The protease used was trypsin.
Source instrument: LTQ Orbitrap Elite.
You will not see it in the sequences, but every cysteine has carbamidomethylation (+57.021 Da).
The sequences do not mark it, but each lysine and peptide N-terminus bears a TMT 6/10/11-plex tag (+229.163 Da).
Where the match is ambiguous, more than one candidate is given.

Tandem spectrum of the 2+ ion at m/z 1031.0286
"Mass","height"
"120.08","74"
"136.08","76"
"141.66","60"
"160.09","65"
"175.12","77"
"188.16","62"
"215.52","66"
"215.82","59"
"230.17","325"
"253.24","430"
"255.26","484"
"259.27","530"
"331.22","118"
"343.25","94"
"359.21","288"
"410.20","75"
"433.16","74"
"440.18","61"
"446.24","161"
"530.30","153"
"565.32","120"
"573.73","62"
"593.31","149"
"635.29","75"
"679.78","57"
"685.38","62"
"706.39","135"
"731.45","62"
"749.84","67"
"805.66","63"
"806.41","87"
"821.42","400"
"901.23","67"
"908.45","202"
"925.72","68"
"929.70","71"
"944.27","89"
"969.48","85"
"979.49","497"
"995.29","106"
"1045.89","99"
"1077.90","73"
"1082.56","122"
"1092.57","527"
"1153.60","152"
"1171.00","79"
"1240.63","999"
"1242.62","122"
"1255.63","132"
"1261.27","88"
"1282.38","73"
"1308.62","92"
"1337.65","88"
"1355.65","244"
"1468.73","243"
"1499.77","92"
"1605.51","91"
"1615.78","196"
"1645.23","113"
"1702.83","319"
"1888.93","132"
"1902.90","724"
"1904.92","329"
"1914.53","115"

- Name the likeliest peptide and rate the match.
  1. ESFLDSALYFEQGLGR (prob. 99%)

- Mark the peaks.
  {"120.08": "imm(F)", "136.08": "imm(Y)", "175.12": "y1", "230.17": "intact tag", "331.22": "a1", "359.21": "b1", "440.18": "internal YFE", "446.24": "b2", "530.30": "y5", "565.32": "a3", "593.31": "b3", "706.39": "b4", "806.41": "y7", "821.42": "b5", "908.45": "b6", "969.48": "y8", "979.49": "b7", "1082.56": "y9", "1092.57": "b8", "1153.60": "y10", "1240.63": "y11", "1255.63": "b9", "1337.65": "y12-H2O", "1355.65": "y12", "1468.73": "y13", "1615.78": "y14", "1702.83": "y15"}